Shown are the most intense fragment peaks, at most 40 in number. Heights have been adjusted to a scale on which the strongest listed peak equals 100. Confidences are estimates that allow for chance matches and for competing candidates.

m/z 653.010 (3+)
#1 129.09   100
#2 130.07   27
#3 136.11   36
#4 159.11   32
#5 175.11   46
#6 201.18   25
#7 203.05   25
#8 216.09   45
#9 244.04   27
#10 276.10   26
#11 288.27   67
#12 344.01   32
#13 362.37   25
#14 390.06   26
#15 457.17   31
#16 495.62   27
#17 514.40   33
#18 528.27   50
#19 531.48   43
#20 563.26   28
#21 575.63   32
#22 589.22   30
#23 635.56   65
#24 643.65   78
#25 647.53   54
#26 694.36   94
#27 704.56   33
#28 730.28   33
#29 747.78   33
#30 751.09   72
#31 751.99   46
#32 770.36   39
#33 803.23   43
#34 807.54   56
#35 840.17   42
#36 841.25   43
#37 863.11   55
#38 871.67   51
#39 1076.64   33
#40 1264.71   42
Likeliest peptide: SQQLHVLEAEKYNEIR
Reliability: 99%
Modifications: none; Elemental formula: C85H137N25O28; Calculated monoisotopic mass: 1956.0065 Da; Intensity explained: 37%; Precursor neutral mass: 1956.008 Da; Order taken from the database: S1-Q2, H5-V6, L7-K11
Marked peaks:
#1 129.09   100 [?]
#2 130.07   27 [?]
#3 136.11   36 [imm. Y]
#4 159.11   32 [?]
#5 175.11   46 [y1]
#6 201.18   25 [?]
#7 203.05   25 [?]
#8 216.09   45 [b2]
#9 244.04   27 [?]
#10 276.10   26 [?]
#11 288.27   67 [y2]
#12 344.01   32 [?]
#13 362.37   25 [?]
#14 390.06   26 [?]
#15 457.17   31 [b4]
#16 495.62   27 [?]
#17 514.40   33 [b13+++]
#18 528.27   50 [?]
#19 531.48   43 [y4]
#20 563.26   28 [?]
#21 575.63   32 [?]
#22 589.22   30 [b15-H2O+++]
#23 635.56   65 [?]
#24 643.65   78 [?]
#25 647.53   54 [?]
#26 694.36   94 [y5]
#27 704.56   33 [?]
#28 730.28   33 [?]
#29 747.78   33 [?]
#30 751.09   72 [y12++]
#31 751.99   46 [?]
#32 770.36   39 [?]
#33 803.23   43 [?]
#34 807.54   56 [y13++]
#35 840.17   42 [?]
#36 841.25   43 [?]
#37 863.11   55 [?]
#38 871.67   51 [y14++]
#39 1076.64   33 [?]
#40 1264.71   42 [y10]

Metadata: Sampled organism(s): Mus musculus. The sample: strain: Swiss; material: brain synaptic membrane fraction; time: postnatal day 15. Digestion: trypsin. MS2 spectra: HCD, acquired on Orbitrap Fusion. The fragment scans are low resolution (about ±0.5 m/z).